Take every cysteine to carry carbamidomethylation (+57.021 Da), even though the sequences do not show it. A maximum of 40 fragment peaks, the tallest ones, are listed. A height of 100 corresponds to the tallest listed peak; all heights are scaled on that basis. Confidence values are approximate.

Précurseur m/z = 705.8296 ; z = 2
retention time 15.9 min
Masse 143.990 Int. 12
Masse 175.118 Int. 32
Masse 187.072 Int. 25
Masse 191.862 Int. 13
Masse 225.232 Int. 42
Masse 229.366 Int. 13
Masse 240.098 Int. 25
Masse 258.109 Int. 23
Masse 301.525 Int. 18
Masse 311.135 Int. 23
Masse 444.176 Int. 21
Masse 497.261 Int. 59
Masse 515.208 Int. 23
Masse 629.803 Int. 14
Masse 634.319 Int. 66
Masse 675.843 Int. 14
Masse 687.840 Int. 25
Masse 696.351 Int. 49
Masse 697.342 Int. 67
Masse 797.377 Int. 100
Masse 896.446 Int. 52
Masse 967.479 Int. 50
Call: ADEQAVYHGHQR (confident, 99%)
Elemental formula: C59H87N21O20
Error: +0.7 ppm
Share of listed intensity explained: 62%
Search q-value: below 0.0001
Source protein: WGR domain-containing protein (OGH68_25390, A0ABY6IBW6)
Taxon: Streptomyces peucetius
Precursor neutral mass: 1409.645 Da
Residues the ladder does not order: A1-D2, E3-Q4, G9-Q11
Annotated peaks:
ion	m/z
y(6)	797.377
y(5)	634.319
y(4)	497.261
y(7)	896.446
y(8)	967.479
y(1)	175.118
b(2)	187.072
EQ-H2O internal	240.098
EQ internal	258.109
b(5)	515.208
b(4)	444.176

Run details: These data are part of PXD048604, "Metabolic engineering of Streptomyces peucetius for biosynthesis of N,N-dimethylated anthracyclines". Organism: Streptomyces peucetius subsp. caesius. The digest was prepared with trypsin. How were the spectra acquired? On Q Exactive HF, using HCD.